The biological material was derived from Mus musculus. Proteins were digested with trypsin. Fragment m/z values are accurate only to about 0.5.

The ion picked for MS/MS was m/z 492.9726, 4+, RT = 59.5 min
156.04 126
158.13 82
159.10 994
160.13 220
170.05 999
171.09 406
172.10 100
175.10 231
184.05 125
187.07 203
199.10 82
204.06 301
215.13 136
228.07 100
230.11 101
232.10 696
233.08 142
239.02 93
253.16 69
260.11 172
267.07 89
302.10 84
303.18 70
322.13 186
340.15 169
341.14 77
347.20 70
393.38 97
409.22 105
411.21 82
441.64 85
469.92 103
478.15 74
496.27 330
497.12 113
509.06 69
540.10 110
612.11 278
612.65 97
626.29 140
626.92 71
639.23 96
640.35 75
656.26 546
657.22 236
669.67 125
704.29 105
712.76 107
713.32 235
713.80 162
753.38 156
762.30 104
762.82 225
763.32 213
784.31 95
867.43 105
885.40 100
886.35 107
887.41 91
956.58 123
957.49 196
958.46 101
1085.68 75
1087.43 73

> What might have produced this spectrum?
WC(+57.02)VVSDHEATKC(+57.02)SSFR - 0.99

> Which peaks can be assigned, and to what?
175.10 -> y1, 322.13 -> y2, 409.22 -> y3, 496.27 -> y4, 656.26 -> y5, 784.31 -> y6, 885.40 -> y7, 956.58 -> y8, 1085.68 -> y9, 612.11 -> y10 2+, 669.67 -> y11 2+, 712.76 -> y12 2+, 762.82 -> y13 2+, 347.20 -> b2, 158.13 -> y1-NH3, 478.15 -> y4-H2O, 639.23 -> y5-NH3, 159.10 -> immonium W, 497.12 -> y4 isotope

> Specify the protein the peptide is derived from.
Inhibitor of carbonic anhydrase (Inhca, Q9DBD0), residues 27 to 42.

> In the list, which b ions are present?
b2.